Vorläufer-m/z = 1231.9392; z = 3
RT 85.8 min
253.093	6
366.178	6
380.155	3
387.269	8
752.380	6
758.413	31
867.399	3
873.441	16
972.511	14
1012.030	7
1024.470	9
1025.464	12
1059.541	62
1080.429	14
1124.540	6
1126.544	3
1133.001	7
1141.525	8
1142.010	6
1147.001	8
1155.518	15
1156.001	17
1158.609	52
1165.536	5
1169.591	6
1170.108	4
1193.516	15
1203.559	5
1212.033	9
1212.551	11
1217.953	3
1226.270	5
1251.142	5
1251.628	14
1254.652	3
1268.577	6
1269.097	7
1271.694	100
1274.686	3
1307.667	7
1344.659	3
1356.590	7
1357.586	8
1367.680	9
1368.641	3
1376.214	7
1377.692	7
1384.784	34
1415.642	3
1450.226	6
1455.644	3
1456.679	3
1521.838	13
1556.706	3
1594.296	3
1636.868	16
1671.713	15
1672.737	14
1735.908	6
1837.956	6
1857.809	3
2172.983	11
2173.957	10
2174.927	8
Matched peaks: 387.269 [y3], 758.413 [y6], 873.441 [y7], 972.511 [y8], 1059.541 [y9], 1158.609 [y10], 1271.694 [y11], 1384.784 [y12], 1521.838 [y13], 1636.868 [y14], 1735.908 [y15], 1012.030 [y17 2+], 1169.591 [y20 2+], 1251.142 [y21 2+], 1307.667 [y22 2+], 1376.214 [y23 2+], 1080.429 [b10], 1193.516 [b11], 1356.590 [b12], 1556.706 [b14], 1671.713 [b15], 1857.809 [b16], 2172.983 [b19], 1155.518 [b20 2+], 1212.033 [b21 2+], 1268.577 [b22 2+], 1254.652 [y11-NH3], 1367.680 [y23-NH3 2+], 1147.001 [b20-NH3 2+], 1203.559 [b21-NH3 2+], 1226.270 [prec-NH3 3+], 253.093 [internal DH], 366.178 [internal DHI], 1357.586 [b12 iso1]
Putative peptide: TDGSFSNSFHLYSLDWTVDHIIVSVDNQEVLR
Probability correct: 90%
Also possible: none
Theoretical neutral mass: 3692.7747 Da
Error: +5.7 ppm
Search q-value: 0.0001
Species: Dreissena polymorpha
Order taken from the database: T1-F9, S13-L14, N27-E29, V30-R32

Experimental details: Taxon: Dreissena polymorpha. The proteins had been digested by trypsin. Instrument | Q Exactive HF.